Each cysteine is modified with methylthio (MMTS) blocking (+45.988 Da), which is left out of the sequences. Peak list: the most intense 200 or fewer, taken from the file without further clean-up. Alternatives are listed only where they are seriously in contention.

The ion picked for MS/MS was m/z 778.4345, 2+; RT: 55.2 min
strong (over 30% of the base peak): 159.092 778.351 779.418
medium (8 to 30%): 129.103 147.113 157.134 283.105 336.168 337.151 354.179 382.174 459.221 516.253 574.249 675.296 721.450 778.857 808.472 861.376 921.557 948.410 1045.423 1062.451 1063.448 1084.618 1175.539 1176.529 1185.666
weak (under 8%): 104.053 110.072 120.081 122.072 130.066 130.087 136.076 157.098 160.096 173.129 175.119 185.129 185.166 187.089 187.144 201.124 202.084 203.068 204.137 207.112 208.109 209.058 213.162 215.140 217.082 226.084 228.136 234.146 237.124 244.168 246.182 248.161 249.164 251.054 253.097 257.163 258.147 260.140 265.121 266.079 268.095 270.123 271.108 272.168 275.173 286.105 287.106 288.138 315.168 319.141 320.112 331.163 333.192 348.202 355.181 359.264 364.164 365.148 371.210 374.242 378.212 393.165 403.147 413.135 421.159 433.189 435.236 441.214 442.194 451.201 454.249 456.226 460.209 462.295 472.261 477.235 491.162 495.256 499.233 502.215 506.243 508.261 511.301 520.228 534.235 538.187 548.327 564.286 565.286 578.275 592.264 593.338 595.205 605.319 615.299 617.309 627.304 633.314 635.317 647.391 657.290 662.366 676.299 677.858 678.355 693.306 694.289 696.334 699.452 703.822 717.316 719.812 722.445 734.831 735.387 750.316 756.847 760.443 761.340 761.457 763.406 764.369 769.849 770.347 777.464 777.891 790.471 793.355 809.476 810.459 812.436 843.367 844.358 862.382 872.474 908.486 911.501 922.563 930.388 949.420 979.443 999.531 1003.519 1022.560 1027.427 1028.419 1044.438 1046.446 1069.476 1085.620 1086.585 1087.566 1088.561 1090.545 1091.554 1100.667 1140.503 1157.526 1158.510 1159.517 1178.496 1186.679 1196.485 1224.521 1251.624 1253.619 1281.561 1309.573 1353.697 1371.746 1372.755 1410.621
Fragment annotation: y1 +K at 147.113, y2 +Q at 275.173, y3 +V at 374.242, y4 +H at 511.301, y7 +SPI at 808.472, y8 +I at 921.557, y9 +Y at 1084.618, y10 +T at 1185.666, y10²⁺ at 593.338, y11 +W at 1371.746, b2 +AI at 185.129, b3 +W at 371.210, b4 +T at 472.261, b5 +Y at 635.317, y1-H2O at 129.103, y1-NH3 at 130.087, y2-H2O at 257.163, y2-NH3 at 258.147, y11-NH3²⁺ at 677.858, b4-H2O at 454.249, b5-H2O at 617.309, a2 at 157.134, int(PIH) at 348.202, int(WTY-H2O) at 433.189, int(SPIH) at 435.236, int(WTY) at 451.201, int(IWTY) at 564.286, immonium H at 110.072, immonium Y at 136.076, immonium W at 159.092, immonium W isotope at 160.096, y11-NH3²⁺ isotope at 678.355, y7 isotope at 809.476, y8 isotope at 922.563, y9 isotope at 1085.620, y10 isotope at 1186.679, y11 isotope at 1372.755
Call: AIWTYISPIHVQK
Chance of being right: 0.99
Also possible: none
Mods: none
Formula: C75H114N18O18
Cleavages seen: 9 of 12
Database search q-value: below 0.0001
Protein: Small ribosomal subunit protein mS27 (MRP13, P12686)
Residues: 132-144
Measured neutral mass: 1554.854 Da

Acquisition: Species of origin: Saccharomyces cerevisiae. Conditions of this sample: material: mitochondria; method: Orbitrap Exploris 480, DDA positive mode. Protein digestion was performed with trypsin.